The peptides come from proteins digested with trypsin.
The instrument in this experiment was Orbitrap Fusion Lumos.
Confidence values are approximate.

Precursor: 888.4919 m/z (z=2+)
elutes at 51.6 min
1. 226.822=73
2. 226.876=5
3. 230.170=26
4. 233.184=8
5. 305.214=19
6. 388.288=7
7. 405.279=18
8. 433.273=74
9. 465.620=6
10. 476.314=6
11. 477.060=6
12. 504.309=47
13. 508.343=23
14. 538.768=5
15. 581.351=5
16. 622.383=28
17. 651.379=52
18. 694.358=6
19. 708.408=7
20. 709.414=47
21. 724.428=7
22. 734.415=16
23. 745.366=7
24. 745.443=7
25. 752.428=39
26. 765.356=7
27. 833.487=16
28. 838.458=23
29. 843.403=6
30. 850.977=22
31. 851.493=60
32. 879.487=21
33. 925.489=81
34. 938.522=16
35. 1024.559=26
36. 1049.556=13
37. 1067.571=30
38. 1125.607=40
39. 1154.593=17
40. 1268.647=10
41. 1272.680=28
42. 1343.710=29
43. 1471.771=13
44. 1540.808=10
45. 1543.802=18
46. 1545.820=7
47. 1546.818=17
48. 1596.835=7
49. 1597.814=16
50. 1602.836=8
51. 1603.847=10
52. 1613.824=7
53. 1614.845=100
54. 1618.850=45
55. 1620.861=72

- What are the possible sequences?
  [+304.2071]-QAFTVSESNK[+304.2071]G, 99%

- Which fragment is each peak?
  305.214 tag ion, 405.279 a1, 433.273 b1, 476.314 a2, 504.309 b2, 508.343 y2, 622.383 y3, 651.379 b3, 709.414 y4, 724.428 a4, 734.415 b4-H2O, 752.428 b4, 833.487 b5-H2O, 838.458 y5, 850.977 b10++, 851.493 b5, 879.487 p-H2O++, 925.489 y6, 938.522 b6, 1024.559 y7, 1049.556 b7-H2O, 1067.571 b7, 1125.607 y8, 1154.593 b8, 1268.647 b9, 1272.680 y9, 1343.710 y10

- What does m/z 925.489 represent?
  The ion at m/z 925.489 is y6, corresponding to the last 6 residues (SESNKG), charge 1+.